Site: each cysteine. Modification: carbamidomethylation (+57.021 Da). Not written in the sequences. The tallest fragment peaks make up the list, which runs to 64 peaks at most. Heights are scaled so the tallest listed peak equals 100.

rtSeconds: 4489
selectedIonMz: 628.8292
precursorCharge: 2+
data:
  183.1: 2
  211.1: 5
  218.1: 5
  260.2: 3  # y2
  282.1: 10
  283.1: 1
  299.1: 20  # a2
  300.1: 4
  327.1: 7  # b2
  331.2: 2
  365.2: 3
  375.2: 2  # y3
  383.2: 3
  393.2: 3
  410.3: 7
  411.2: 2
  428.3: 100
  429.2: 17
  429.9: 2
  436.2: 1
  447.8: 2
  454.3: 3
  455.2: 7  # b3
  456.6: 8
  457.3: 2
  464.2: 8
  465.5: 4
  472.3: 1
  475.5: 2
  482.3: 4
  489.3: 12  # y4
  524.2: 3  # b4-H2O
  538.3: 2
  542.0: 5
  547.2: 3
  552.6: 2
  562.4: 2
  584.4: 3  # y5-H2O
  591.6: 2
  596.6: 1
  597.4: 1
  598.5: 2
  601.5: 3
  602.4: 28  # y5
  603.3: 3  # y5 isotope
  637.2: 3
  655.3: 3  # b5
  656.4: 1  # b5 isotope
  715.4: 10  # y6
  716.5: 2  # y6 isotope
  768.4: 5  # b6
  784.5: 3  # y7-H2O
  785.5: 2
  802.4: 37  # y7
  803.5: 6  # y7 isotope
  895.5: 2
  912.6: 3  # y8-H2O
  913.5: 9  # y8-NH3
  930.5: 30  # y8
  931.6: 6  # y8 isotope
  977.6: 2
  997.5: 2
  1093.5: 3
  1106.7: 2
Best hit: YYQSLINDLK
Match confidence: 0.99
Modifications: none; Molecular formula: C58H89N13O18; Precursor mass error: -0.8 ppm; Explained intensity: 46%; Cleavages seen: 7 of 9; Organism: Mesomycoplasma hyopneumoniae; Neutral mass: 1255.644 Da; Residues the ladder does not order: L9-K10

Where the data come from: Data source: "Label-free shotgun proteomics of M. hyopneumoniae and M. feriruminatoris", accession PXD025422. The study covers Mesomycoplasma hyopneumoniae 232 and Mycoplasma feriruminatoris. The sample: strain: 232; material: cells; medium: Hayflick medium without glucose with 0.5% sodium pyruvate; time: 48 h growth. Proteolysis: trypsin. Spectra from LTQ Orbitrap Velos, fragmentation method CID. Fragment tolerance: 0.5 m/z.